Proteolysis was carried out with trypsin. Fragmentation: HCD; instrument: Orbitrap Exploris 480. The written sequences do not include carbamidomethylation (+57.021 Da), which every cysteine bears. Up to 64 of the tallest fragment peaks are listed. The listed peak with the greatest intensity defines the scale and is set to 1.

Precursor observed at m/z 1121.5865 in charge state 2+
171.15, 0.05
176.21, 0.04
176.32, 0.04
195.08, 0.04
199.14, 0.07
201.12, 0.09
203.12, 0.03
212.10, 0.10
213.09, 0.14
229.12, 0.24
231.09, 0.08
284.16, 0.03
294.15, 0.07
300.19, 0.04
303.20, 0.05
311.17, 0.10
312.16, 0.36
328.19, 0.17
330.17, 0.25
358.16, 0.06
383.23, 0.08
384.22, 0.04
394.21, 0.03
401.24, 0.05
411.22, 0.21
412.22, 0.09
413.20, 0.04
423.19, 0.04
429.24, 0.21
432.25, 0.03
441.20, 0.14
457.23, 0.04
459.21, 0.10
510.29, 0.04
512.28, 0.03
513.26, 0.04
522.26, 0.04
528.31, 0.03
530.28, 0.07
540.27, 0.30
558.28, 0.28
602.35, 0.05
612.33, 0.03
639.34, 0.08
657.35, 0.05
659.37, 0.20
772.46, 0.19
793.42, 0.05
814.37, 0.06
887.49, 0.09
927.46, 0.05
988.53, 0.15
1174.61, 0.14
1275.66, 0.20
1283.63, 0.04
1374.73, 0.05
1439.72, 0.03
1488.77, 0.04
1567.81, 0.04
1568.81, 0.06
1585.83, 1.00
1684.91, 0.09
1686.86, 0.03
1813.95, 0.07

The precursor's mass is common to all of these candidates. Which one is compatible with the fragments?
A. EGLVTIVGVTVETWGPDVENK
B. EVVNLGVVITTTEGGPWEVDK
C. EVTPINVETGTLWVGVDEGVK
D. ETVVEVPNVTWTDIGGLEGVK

D
Matched b and y fragment ions: 0 for A, 3 for B, 4 for C and 20 for D.

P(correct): 99%
Assignments: 171.15 internal VV-CO; 199.14 internal VV; 201.12 internal TV; 212.10 internal PN; 213.09 b2-H2O; 229.12 internal VE; 231.09 b2; 300.19 internal TVV; 303.20 y3; 311.17 internal VPN; 312.16 b3-H2O; 328.19 internal VVE; 330.17 b3; 401.24 a4; 411.22 b4-H2O; 412.22 internal PNVT; 429.24 b4; 432.25 y4; 528.31 y5-NH3; 530.28 a5; 540.27 b5-H2O; 558.28 b5; 602.35 y6; 639.34 b6-H2O; 657.35 b6; 659.37 y7; 772.46 y8; 793.42 y15(2+); 887.49 y9; 988.53 y10; 1174.61 y11; 1275.66 y12; 1374.73 y13; 1488.77 y14; 1567.81 y15-H2O; 1568.81 y15-NH3; 1585.83 y15; 1684.91 y16; 1813.95 y17